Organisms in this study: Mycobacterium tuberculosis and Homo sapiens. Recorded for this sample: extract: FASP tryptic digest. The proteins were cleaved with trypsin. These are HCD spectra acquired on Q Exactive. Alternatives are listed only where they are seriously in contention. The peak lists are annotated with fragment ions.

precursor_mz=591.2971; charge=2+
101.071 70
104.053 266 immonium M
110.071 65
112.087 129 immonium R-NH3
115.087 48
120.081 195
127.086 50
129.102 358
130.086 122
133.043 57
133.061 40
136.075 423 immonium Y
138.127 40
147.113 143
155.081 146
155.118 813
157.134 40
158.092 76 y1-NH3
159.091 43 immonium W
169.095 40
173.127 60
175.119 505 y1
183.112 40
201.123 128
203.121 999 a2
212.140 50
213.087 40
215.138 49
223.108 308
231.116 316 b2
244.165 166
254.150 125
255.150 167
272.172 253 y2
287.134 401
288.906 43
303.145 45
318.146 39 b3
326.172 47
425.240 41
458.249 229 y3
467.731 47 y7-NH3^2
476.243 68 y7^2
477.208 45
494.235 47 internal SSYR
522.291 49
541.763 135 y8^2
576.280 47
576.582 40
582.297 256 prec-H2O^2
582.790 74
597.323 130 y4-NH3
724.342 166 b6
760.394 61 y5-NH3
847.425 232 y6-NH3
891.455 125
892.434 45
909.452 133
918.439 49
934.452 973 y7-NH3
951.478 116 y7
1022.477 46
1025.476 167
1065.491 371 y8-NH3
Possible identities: {"VMSSYRWPR": "near certain"}
Modifications: none
Matched intensity: 55%
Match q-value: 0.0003
Residues the ladder does not order: S4-R6